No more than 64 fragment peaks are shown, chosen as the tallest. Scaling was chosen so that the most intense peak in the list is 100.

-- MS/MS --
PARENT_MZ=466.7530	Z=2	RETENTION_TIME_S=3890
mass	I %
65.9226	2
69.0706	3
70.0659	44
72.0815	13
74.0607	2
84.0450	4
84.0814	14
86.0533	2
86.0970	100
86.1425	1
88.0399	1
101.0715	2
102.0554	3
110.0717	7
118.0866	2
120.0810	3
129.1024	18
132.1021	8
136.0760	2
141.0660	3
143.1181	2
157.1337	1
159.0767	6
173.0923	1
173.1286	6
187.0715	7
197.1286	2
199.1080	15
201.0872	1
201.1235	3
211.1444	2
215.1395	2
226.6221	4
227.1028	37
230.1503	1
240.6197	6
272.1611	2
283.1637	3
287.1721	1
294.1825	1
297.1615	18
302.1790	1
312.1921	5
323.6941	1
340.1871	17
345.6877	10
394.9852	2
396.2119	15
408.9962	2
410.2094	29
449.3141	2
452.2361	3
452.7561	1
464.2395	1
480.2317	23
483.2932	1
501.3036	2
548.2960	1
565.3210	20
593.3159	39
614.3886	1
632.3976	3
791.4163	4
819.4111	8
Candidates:
  PELLSSSSL, probability 50%
  IPELLSSSS, probability 30%
  anything else, probability 20%
The fragments do not clearly separate these candidates.
Interpreted peaks (best match): 70.0659: immonium P; 84.0450: immonium E-H2O; 86.0970: immonium L/I; 102.0554: immonium E; 132.1021: y1; 199.1080: a2; 201.1235: y2-H2O; 227.1028: b2; 312.1921: a3; 340.1871: b3; 480.2317: y5; 593.3159: y6

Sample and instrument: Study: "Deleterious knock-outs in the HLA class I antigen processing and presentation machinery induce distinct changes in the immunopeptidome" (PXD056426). Sample origin: Homo sapiens. Experimental condition: strain: HAP1; material: cultured cells; extract: HLA class I immunopeptides (W6/32 immunoprecipitation). These are peptides measured without any protease digest. Instrument: Q Exactive HF; fragmentation: HCD.